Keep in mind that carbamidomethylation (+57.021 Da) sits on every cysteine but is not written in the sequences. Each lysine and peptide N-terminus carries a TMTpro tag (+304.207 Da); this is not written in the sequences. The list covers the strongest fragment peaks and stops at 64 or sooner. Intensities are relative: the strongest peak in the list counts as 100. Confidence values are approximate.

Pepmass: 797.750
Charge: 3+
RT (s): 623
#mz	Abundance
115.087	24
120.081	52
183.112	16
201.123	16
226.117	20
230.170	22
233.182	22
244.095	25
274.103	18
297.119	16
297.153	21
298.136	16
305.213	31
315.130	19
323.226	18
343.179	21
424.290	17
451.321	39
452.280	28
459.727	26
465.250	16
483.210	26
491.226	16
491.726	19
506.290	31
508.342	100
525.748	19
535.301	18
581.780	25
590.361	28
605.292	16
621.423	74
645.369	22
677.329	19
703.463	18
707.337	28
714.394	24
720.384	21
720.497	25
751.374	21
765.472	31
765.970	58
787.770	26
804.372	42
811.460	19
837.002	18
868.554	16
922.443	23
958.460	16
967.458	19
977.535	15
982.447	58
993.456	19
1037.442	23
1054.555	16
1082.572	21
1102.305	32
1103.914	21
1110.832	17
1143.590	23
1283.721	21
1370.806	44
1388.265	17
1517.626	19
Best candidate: SNVDM(ox)DFEVENAVLGK - 0.90
Intensity explained: 29%
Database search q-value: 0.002
Source protein: Coagulation factor XIII A chain (F13A1, P00488)
Residues: 517-532
Taxon: Homo sapiens
Fragment annotation:
ion	m/z
F immonium	120.081
int(ENA-H2O)	297.119
cleaved tag	305.213
int(ENA)	315.130
y1	451.321
b2	506.290
y2	508.342
y3	621.423
y4-NH3	703.463
b4	720.384
y4	720.497
b6	982.447

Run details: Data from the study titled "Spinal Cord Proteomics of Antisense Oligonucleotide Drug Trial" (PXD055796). The material is from Homo sapiens. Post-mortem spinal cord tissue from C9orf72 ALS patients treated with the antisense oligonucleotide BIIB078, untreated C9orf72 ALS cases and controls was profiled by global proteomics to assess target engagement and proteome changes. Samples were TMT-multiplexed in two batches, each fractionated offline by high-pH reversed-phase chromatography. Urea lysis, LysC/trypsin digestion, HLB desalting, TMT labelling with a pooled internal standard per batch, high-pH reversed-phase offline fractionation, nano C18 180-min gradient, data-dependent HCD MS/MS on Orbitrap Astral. Proteolysis was carried out with trypsin. The measurements used Orbitrap Astral as the mass spectrometer and HCD for fragmentation.